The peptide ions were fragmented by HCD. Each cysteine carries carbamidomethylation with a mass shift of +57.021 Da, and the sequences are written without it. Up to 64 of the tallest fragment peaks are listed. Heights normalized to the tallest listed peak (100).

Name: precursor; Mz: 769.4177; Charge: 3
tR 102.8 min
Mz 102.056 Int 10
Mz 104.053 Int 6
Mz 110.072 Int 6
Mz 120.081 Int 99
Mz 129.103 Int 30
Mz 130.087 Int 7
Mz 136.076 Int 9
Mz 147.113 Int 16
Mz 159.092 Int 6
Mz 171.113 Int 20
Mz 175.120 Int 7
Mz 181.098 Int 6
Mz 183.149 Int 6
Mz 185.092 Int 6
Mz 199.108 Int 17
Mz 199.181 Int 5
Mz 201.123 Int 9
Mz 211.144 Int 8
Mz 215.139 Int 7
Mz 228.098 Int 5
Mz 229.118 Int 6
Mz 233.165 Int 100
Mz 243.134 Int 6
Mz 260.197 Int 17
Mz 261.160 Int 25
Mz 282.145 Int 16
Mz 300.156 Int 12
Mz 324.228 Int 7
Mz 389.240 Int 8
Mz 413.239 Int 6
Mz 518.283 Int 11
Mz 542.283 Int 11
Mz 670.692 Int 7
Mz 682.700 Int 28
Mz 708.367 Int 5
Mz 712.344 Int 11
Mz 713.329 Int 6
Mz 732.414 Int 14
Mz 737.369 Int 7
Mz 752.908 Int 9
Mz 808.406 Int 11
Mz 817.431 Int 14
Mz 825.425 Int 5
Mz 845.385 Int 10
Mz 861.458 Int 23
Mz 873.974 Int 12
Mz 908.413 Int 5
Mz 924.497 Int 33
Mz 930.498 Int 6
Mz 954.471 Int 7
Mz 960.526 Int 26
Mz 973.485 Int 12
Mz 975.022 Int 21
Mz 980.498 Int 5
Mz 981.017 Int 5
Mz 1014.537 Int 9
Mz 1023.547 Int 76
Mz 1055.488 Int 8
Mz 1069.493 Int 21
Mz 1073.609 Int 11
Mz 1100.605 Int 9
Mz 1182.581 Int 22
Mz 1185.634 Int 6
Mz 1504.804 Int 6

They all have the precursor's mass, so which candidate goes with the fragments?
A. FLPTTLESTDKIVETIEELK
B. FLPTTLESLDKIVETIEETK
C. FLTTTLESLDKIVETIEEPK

The peptide is FLPTTLESTDKIVETIEELK (A). Matched b and y ion counts: 16 for A, 9 for B and 3 for C.

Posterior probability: 99%
Explained peaks: 147.11 is y1 | 260.20 is y2 | 389.24 is y3 | 518.28 is y4 | 732.41 is y6 | 861.46 is y7 | 960.53 is y8 | 1073.61 is y9 | 1504.80 is y13 | 752.91 is y13(2+) | 817.43 is y14(2+) | 873.97 is y15(2+) | 924.50 is y16(2+) | 975.02 is y17(2+) | 1023.55 is y18(2+) | 682.70 is y18(3+) | 261.16 is b2 | 129.10 is y1-H2O | 130.09 is y1-NH3 | 1014.54 is y18-H2O(2+) | 233.17 is a2 | 171.11 is int. PT-CO | 181.10 is int. PT-H2O | 183.15 is int. LP-CO | 199.11 is int. PT | 201.12 is int. VE-CO | 211.14 is int. LP | 215.14 is int. TL | 229.12 is int. VE | 243.13 is int. LE | 282.15 is int. PTT-H2O | 300.16 is int. PTT | 413.24 is int. LPTT | 542.28 is int. PTTLE | 102.06 is Imm-E | 120.08 is Imm-F